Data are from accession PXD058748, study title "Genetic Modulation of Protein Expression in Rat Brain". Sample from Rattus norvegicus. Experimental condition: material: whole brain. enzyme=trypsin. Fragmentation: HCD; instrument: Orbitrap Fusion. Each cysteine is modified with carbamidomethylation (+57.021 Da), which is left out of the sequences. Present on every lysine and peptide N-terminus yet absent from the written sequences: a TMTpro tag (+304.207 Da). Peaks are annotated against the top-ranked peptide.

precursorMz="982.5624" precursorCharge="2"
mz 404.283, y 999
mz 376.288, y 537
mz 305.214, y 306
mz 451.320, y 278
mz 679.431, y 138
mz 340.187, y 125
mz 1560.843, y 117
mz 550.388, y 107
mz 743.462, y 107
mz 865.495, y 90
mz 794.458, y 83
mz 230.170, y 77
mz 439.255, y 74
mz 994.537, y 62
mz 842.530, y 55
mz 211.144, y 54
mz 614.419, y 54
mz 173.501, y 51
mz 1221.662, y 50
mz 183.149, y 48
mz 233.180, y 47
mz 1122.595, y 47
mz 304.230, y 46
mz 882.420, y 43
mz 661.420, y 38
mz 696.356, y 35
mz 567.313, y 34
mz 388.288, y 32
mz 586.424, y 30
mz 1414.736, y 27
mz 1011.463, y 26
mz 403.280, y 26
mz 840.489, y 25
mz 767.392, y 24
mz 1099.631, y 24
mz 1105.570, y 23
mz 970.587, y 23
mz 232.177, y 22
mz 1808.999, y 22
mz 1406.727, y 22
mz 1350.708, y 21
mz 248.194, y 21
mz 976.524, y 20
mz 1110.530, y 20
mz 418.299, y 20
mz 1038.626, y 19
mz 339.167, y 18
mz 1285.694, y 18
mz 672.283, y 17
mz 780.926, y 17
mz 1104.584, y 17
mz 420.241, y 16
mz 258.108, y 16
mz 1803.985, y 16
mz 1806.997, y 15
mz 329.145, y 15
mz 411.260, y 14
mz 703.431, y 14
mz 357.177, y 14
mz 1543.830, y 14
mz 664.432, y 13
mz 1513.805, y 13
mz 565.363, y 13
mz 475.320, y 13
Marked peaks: 183.149 int PL-28, 211.144 int PL, 258.108 int QE, 305.214 whole tag, 329.145 int QEA, 339.167 int EVQ-18, 340.187 int PLE, 357.177 int EVQ, 376.288 a1, 404.283 b1, 439.255 int PLEV, 451.320 y1, 550.388 y2, 567.313 int PLEVQ, 586.424 a3, 614.419 b3, 661.420 y3-18, 679.431 y3, 696.356 int PLEVQE, 743.462 b4, 780.926 y11^2, 794.458 y4, 842.530 b5, 865.495 y5, 970.587 b6, 976.524 y6-18, 994.537 y6, 1099.631 b7, 1104.584 y7-18, 1105.570 y7-17, 1122.595 y7, 1221.662 y8, 1285.694 b9, 1350.708 y9, 1414.736 b10, 1513.805 b11, 1543.830 y11-17, 1560.843 y11
Candidate: VPLEVQEADEVK - near certain, 99%
Theoretical neutral mass: 1963.1123 Da
Mass error: -1.0 ppm
Explained intensity: 85%
Backbone bonds with an ion: 10 of 11
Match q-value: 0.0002
Residues whose order the peaks leave open: P2-L3